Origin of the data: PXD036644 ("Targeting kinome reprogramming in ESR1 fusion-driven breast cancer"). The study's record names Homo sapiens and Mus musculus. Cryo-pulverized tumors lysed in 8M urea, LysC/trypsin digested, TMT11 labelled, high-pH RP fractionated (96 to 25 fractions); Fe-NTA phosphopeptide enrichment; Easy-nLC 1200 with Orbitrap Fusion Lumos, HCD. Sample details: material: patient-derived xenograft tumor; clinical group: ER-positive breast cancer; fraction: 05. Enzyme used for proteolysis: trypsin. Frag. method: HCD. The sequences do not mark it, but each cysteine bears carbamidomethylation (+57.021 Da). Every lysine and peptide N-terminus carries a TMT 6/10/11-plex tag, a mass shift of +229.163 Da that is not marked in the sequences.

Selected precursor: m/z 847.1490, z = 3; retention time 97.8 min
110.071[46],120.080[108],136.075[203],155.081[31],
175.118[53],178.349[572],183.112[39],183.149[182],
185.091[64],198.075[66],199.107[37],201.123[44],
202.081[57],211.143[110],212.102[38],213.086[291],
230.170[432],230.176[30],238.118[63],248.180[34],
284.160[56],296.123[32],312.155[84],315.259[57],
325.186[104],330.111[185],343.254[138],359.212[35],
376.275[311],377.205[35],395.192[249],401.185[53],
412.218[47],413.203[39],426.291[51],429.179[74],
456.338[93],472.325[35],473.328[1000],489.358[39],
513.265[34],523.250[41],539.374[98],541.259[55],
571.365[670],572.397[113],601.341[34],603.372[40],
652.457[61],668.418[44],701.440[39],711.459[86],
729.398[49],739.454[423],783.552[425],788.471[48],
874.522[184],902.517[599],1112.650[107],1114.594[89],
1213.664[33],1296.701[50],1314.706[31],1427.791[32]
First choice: ILDPAYPDVTLPLNSEVPK (almost certain, 99%)
PTMs: only the fixed ones; Formula: C112[13C]8H193N23[15N]2O34; Mass error: -3.9 ppm; Cleavages seen: 15 of 18
Peak labels: immonium Y = 136.075; internal VT-H2O = 183.112; internal LP-CO = 183.149; internal DP-CO = 185.091; internal VT = 201.123; internal NS = 202.081; internal LP = 211.143; internal DP = 213.086; cleaved tag = 230.170; internal PDV = 312.155; a1 = 315.259; internal PLN = 325.186; b1 = 343.254; y1 = 376.275; internal PLNS = 412.218; internal PDVT = 413.203; b2 = 456.338; y2 = 473.328; internal PLNSE = 541.259; b3 = 571.365; y3 = 572.397; b4 = 668.418; y4 = 701.440; a5 = 711.459; b5 = 739.454; y5 = 788.471; a6 = 874.522; b6 = 902.517; y8 = 1112.650; b8 = 1114.594; b9 = 1213.664; b10-H2O = 1296.701; b10 = 1314.706; b11 = 1427.791